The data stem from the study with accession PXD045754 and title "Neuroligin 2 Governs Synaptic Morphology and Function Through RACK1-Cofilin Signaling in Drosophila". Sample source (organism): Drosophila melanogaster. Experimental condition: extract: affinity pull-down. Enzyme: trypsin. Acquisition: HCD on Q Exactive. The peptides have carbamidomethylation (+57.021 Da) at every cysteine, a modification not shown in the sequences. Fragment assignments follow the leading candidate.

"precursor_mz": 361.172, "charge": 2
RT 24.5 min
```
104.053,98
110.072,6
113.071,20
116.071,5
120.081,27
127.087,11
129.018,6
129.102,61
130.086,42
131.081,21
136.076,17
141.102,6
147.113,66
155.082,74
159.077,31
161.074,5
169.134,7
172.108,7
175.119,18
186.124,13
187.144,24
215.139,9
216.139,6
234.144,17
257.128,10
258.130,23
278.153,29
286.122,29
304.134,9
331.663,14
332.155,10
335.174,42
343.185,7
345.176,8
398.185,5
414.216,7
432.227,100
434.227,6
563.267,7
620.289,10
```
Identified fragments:
147.113: y1 +K
278.153: y2 +M
335.174: y3 +G
432.227: y4 +P
563.267: y5 +M
620.289: y6 +G
159.077: b2 +TG
129.102: y1-18
130.086: y1-17
414.216: y4-18
131.081: a2
127.087: int. PG-28
155.082: int. PG
286.122: int. GMP
104.053: imm(M)
What it could be:
#1 TGMPGMK, almost certain
Modified residues: none
Share of listed intensity explained: 69%
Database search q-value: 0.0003